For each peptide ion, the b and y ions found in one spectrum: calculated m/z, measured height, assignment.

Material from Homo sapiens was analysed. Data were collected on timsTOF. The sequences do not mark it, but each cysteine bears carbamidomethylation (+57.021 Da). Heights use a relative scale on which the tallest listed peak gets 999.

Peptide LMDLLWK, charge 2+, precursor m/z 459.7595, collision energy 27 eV
333.192 645 y2
360.159 235 b3
446.276 239 y3
473.243 303 b4
559.360 371 y4
674.387 999 y5
805.428 875 y6

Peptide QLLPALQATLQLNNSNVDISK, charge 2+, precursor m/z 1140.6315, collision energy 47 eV
234.145 999 y2
355.234 833 b3
462.256 544 y4
675.367 389 y6
762.399 766 y7
835.504 300 b8
1103.569 666 y10
1177.694 466 b11
1231.628 744 y11
1290.778 666 b12
1445.759 411 y13

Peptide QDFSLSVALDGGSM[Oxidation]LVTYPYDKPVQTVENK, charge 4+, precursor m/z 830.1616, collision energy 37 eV
390.198 845 y3
660.843 934 y11^2+
718.373 292 y6
841.425 366 y14^2+
848.415 999 b8
947.501 950 y16^2+
1064.535 398 y18^2+
1093.046 561 y19^2+
1133.547 414 b11
1235.612 966 y22^2+
1320.665 625 y24^2+

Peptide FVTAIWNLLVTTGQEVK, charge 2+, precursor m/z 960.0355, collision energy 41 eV
247.144 247 b2
348.192 645 b3
375.224 411 y3
419.229 702 b4
503.282 202 y4
532.313 708 b5
560.304 455 y5
661.352 373 y6
718.392 999 b6
762.399 228 y7
832.435 215 b7
861.468 348 y8
945.519 461 b8
974.552 329 y9
1058.603 398 b9
1087.636 367 y10
1157.672 436 b10
1201.679 259 y11
1258.719 190 b11
1387.758 474 y12
1500.842 379 y13
1544.847 316 b14
1672.927 240 y15
1673.890 360 b15

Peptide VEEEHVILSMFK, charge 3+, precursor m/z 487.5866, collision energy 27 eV
229.118 623 b2
512.254 781 y4
616.821 999 y10^2+
625.338 702 y5
681.342 939 y11^2+
738.422 455 y6
837.490 574 y7
974.549 643 y8

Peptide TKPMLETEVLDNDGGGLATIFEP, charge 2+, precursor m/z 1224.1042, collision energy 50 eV
392.182 647 y3
505.266 999 y4
571.327 799 b5
606.313 607 y5
677.350 448 y6
700.370 687 b6
790.435 935 y7
801.417 583 b7
847.456 424 y8
904.477 783 y9
930.460 296 b8
1029.529 280 b9
1142.613 583 b10
1190.569 280 y12
1257.640 727 b11
1418.680 232 y14
1517.748 368 y15

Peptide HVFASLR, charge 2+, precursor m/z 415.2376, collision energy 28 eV
237.135 140 b2
288.203 137 y2
375.235 47 y3
384.203 107 b3
446.272 130 y4
542.272 61 b5
593.341 999 y5
692.409 650 y6

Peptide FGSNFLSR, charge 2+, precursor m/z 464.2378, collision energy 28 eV
205.097 97 b2
262.151 236 y2
292.129 122 b3
375.235 283 y3
406.172 122 b4
522.303 364 y4
553.241 100 b5
636.346 252 y5
723.378 438 y6
780.400 999 y7

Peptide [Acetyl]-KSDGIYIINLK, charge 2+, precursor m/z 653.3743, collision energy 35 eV
260.197 645 y2
373.172 792 b3
374.240 607 y3
430.193 507 b4
487.324 323 y4
543.277 684 b5
600.408 530 y5
706.341 246 b6
763.471 999 y6
819.425 338 b7
876.555 353 y7
932.509 323 b8
933.577 945 y8
1046.552 492 b9
1048.604 284 y9
1135.636 277 y10
1159.636 284 b10

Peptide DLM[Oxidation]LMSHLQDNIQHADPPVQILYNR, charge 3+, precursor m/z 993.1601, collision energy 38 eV
489.238 220 b4
550.317 324 y9^2+
620.278 281 b5
882.414 361 b15^2+
939.927 469 b16^2+
957.453 225 b8
988.454 999 b17^2+
1085.512 225 b9
1086.514 319 b19^2+
1099.626 338 y9
1136.085 352 y19^2+
1200.539 178 b10
1214.653 300 y10
1285.690 300 y11

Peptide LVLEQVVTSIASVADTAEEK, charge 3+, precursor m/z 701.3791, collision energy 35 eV
326.244 424 b3
405.198 175 y3
455.286 301 b4
476.235 585 y4
510.746 424 y10^2+
577.283 445 y5
583.345 375 b5
682.413 831 b6
692.310 330 y6
763.347 999 y7
781.482 315 b7
824.425 445 y16^2+
862.415 256 y8
882.529 235 b8
949.447 992 y9
969.562 284 b9
1020.484 719 y10
1082.646 161 b10
1133.568 217 y11
1153.683 358 b11
1220.600 137 y12
1240.715 158 b12
1321.648 221 y13
1420.717 200 y14

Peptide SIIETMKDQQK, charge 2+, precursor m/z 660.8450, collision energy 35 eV
201.123 286 b2
275.171 257 y2
314.207 377 b3
403.230 290 y3
443.250 642 b4
518.257 286 y4
544.298 460 b5
646.352 609 y5
675.338 556 b6
777.392 435 y6
878.440 531 y7
918.460 199 b8
1007.483 999 y8
1046.519 303 b9
1120.567 249 y9
1174.577 100 b10